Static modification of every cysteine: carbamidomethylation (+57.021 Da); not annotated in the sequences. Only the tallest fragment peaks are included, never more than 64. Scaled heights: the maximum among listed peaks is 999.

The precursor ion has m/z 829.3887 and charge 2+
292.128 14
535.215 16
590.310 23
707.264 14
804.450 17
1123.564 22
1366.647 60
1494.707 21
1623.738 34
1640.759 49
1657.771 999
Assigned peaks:
m/z 590.310: y6
m/z 804.450: y7 +K[+86.0368]
m/z 1123.564: y10 +GDF
m/z 1366.647: y13 +GGE
m/z 1494.707: y14 +Q
m/z 292.128: b2 +YQ
m/z 535.215: b5 +GGE
m/z 707.264: b7 +GD
m/z 1657.771: p
Candidate sequences:
* YQGGEGDFK[+86.0368]TTGPSK: low
Measured neutral mass: 1656.763 Da

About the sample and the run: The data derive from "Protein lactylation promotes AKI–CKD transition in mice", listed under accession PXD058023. The sample under study is from Mus musculus. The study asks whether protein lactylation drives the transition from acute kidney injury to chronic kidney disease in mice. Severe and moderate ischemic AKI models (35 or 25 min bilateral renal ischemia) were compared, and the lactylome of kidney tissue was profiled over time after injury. The sample: material: kidney. Digestion protease: trypsin. Analysis was carried out on timsTOF Pro. The peak lists were processed by MaxQuant, which moves fragments of known charge to their 1+ m/z.